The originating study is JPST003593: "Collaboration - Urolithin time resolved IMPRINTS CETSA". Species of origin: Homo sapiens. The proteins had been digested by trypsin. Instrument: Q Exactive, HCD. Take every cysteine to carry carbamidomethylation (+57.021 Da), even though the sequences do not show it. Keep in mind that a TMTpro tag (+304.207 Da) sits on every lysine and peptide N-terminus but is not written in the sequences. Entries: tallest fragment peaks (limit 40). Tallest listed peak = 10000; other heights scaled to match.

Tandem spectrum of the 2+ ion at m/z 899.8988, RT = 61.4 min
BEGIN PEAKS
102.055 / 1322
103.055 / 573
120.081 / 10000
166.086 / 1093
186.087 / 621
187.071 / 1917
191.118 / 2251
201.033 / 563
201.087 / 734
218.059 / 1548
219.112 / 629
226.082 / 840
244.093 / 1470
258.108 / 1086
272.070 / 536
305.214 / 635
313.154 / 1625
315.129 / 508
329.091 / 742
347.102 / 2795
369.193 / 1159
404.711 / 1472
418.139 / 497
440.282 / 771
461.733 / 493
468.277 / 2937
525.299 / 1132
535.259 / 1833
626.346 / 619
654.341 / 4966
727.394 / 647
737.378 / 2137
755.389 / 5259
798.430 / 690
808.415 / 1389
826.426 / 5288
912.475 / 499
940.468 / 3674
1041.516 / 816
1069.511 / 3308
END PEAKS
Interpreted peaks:
166.086  y(1)+
313.154  y(2)+
468.277  b(1)+
525.299  b(2)+
654.341  b(3)+
755.389  b(4)+
826.426  b(5)+
940.468  b(6)+
1069.511  b(7)+
737.378  b(4)-H2O+
808.415  b(5)-H2O+
440.282  a(1)+
626.346  a(3)+
727.394  a(4)+
798.430  a(5)+
912.475  a(6)+
1041.516  a(7)+
186.087  int(AN)
187.071  int(GE)
191.118  int(AF-CO)
201.087  int(EA)
218.059  int(CG)
219.112  int(AF)
226.082  int(NE-H2O)
244.093  int(NE)
258.108  int(GEA)
315.129  int(ANE)
329.091  int(ECG-H2O)
347.102  int(ECG)
418.139  int(CGEA)
102.055  immonium E
120.081  immonium F
305.214  whole tag
Putative IDs:
- YGETANECGEAFF, probability 0.99
PTMs: only the fixed ones
Theoretical neutral mass: 1797.7841 Da
Precursor mass error: -0.6 ppm
Explained intensity: 91%
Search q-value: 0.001
Source protein: Nuclear autoantigenic sperm protein (NASP, P49321)
Location: 77-89
Organism: Homo sapiens